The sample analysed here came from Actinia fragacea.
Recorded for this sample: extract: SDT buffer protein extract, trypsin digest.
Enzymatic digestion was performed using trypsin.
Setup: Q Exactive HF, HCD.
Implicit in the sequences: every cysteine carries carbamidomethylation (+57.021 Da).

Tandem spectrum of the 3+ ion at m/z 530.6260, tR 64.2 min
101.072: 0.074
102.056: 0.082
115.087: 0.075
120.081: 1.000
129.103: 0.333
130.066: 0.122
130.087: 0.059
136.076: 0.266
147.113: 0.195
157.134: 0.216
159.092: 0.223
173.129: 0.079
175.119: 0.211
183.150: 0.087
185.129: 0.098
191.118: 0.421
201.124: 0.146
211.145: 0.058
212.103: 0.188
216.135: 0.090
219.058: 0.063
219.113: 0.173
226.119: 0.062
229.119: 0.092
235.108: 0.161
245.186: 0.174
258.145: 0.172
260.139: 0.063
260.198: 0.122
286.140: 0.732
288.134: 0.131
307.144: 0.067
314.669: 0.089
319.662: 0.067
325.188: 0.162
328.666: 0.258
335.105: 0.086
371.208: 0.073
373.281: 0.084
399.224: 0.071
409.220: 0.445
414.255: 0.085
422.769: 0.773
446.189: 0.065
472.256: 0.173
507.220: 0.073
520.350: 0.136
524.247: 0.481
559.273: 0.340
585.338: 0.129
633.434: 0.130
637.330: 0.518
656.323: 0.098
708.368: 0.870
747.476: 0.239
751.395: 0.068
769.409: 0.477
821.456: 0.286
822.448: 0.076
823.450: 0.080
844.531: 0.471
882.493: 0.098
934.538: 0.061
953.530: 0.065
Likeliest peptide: SKN(+0.98)DLPLIAIDSFR
Match confidence: very high, 98%
Other possibilities: none
Mods: deamidation on N3
Chemical formula: C71H116N18O23
Monoisotopic mass: 1588.8461 Da
Backbone bonds with an ion: 10 of 13
Protein: Endoplasmic reticulum resident protein 44-like (LOC116306711, A0A6P8IZQ9)
Residues: 308-321
Explained peaks:
101.072: 0.074 ?
102.056: 0.082 ?
115.087: 0.075 ?
120.081: 1.000 imm(F)
129.103: 0.333 ?
130.066: 0.122 ?
130.087: 0.059 ?
136.076: 0.266 ?
147.113: 0.195 ?
157.134: 0.216 IA-CO internal
159.092: 0.223 ?
173.129: 0.079 ?
175.119: 0.211 y1
183.150: 0.087 LP-CO internal
185.129: 0.098 IA internal
191.118: 0.421 ?
201.124: 0.146 DL-CO internal
211.145: 0.058 LP internal
212.103: 0.188 ?
216.135: 0.090 b2
219.058: 0.063 ?
219.113: 0.173 ?
226.119: 0.062 ?
229.119: 0.092 DL internal
235.108: 0.161 SF internal
245.186: 0.174 ?
258.145: 0.172 ?
260.139: 0.063 ?
260.198: 0.122 ?
286.140: 0.732 ?
288.134: 0.131 ?
307.144: 0.067 ?
314.669: 0.089 ?
319.662: 0.067 b6-H2O++
325.188: 0.162 ?
328.666: 0.258 b6++
335.105: 0.086 ?
371.208: 0.073 ?
373.281: 0.084 ?
399.224: 0.071 ?
409.220: 0.445 y3
414.255: 0.085 ?
422.769: 0.773 ?
446.189: 0.065 b4
472.256: 0.173 ?
507.220: 0.073 y4-NH3
520.350: 0.136 ?
524.247: 0.481 y4
559.273: 0.340 b5
585.338: 0.129 ?
633.434: 0.130 ?
637.330: 0.518 y5
656.323: 0.098 b6
708.368: 0.870 y6
747.476: 0.239 ?
751.395: 0.068 b7-H2O
769.409: 0.477 b7
821.456: 0.286 y7
822.448: 0.076 ?
823.450: 0.080 ?
844.531: 0.471 ?
882.493: 0.098 b8
934.538: 0.061 y8
953.530: 0.065 b9